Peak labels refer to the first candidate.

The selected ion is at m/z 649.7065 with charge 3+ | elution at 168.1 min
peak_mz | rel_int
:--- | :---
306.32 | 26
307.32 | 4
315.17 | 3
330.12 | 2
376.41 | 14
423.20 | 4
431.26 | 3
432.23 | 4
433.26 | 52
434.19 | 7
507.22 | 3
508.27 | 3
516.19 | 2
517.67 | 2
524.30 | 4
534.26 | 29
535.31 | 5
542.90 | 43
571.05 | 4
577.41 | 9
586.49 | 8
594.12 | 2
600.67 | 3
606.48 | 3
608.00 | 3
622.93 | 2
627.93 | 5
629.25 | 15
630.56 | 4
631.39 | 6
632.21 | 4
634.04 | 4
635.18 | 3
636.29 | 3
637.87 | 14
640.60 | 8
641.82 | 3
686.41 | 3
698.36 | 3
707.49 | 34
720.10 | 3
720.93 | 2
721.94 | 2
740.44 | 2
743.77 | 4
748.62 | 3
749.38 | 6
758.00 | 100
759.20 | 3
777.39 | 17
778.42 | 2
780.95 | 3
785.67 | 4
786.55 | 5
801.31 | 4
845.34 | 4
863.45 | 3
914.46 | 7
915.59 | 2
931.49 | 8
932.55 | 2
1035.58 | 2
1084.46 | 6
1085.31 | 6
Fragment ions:
376.41 → y1
433.26 → y2
534.26 → y3
863.45 → y6
432.23 → y6++
631.39 → y9++
686.41 → b4
801.31 → b5
914.46 → b6
1084.46 → b7
542.90 → b7++
586.49 → b8++
707.49 → b10++
758.00 → b11++
629.25 → y4-H2O
577.41 → b8-H2O++
777.39 → b12-H2O++
434.19 → y2 13C
535.31 → y3 13C
915.59 → b6 13C
Leading candidate: [TMT6plex]-DLLDDLK[Acetyl]SELTGK[TMT6plex]
Reliability: near certain, 99%
Chemical formula: C80[13C]8H149N17[15N]2O29; Error: -0.1 ppm; Intensity explained: 66%; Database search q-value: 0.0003; Protein's organism: Homo sapiens; Order not shown by the fragments: D1-D4, E9-L10

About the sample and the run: The biological source of the sample is Homo sapiens. Paired high grade serous ovarian cancer cell lines taken from three patients before and after acquiring platinum resistance were treated with carboplatin (8 and 24 hours) or vehicle, in biological triplicate, and profiled by multiomics to find pathways linked to resistance. These runs are the acetylome of the cell lines, multiplexed as six TMT-10plex groups, each with a pooled bridge channel. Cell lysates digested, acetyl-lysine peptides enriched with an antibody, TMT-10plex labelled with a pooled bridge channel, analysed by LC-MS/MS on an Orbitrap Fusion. Recorded for this sample: material: cells; health: high grade serous ovarian cancer; extract: acetyl-lysine peptide enrichment (acetylome); multiplexed conditions: cell line pairs (platinum-sensitive and resistant), carboplatin 8 h, 24 h or vehicle, plus bridge channel. Proteins were subjected to digestion with trypsin. Precursors were fragmented using CID; instrument: Orbitrap Fusion. Fragment tolerance: 0.5 m/z.